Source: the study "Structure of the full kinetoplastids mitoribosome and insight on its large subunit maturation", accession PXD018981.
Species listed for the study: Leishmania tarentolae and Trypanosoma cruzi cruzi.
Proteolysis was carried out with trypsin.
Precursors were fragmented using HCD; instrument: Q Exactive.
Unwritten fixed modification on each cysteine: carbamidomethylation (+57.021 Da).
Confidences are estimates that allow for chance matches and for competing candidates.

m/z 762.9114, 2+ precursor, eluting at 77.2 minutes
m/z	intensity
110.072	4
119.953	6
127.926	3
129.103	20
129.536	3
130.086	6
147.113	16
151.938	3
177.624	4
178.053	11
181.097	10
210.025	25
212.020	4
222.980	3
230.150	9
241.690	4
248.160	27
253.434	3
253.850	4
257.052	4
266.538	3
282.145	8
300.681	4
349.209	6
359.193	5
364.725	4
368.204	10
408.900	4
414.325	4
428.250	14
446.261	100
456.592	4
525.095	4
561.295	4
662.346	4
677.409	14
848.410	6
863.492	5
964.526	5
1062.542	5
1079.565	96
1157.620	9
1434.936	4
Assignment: NPRPLVWTDPTTK
Estimated probability: 99%
Precursor mass error: -0.9 ppm | Share of listed intensity explained: 70% | Cleavages seen: 7 of 12 | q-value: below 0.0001 | Source protein: 50s ribosomal protein L13-like protein (LtaPh_3436000, A0A640KTI1) | Protein positions: 170-182 | Organism: Leishmania tarentolae | Observed mass: 1523.808 Da | Residues the ladder does not order: N1-R3, P4-V6, T8-D9
Fragment assignments:
* 129.103 = y1-H2O
* 130.086 = y1-NH3
* 147.113 = y1
* 230.150 = y2-H2O
* 248.160 = y2
* 349.209 = y3
* 368.204 = b3
* 428.250 = y4-H2O
* 446.261 = y4
* 677.409 = b6
* 848.410 = y7
* 863.492 = b7
* 1062.542 = b9-NH3
* 1079.565 = b9
* 1157.620 = y10